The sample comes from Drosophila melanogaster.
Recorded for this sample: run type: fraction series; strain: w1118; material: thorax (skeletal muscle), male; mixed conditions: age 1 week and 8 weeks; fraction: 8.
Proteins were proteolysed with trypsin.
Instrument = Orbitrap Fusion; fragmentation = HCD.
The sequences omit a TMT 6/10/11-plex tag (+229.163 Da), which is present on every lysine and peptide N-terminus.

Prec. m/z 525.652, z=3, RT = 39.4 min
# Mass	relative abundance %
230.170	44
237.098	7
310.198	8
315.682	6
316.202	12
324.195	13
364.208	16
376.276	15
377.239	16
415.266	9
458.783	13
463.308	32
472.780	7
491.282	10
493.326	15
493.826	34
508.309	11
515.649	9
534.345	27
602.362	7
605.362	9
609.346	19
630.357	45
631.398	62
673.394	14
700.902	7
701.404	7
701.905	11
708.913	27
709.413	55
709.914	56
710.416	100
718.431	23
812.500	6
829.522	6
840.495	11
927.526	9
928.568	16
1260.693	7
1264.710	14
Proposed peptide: FNRPLSPASK (confident)
Mods: only the fixed ones
Calculated monoisotopic mass: 1573.9346 Da
Intensity explained: 46%
Backbone bonds with an ion: 8 of 9
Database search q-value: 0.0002
From protein: Cuticular protein 97Eb (Cpr97Eb, Q9VB81)
Location: 136-145
Species: Drosophila melanogaster
Observed mass: 1573.934 Da
Stretches of unproven order: P4-L5
Assignments:
ion	m/z
y1	376.276
y2	463.308
y3	534.345
y4	631.398
y4²⁺	316.202
y5	718.431
y7	928.568
b1	377.239
b2	491.282
b3²⁺	324.195
b6²⁺	472.780
y5-NH3	701.404
b3-NH3	630.357
b3-NH3²⁺	315.682
b4-NH3²⁺	364.208
b5-NH3	840.495
b6-NH3	927.526
whole tag	230.170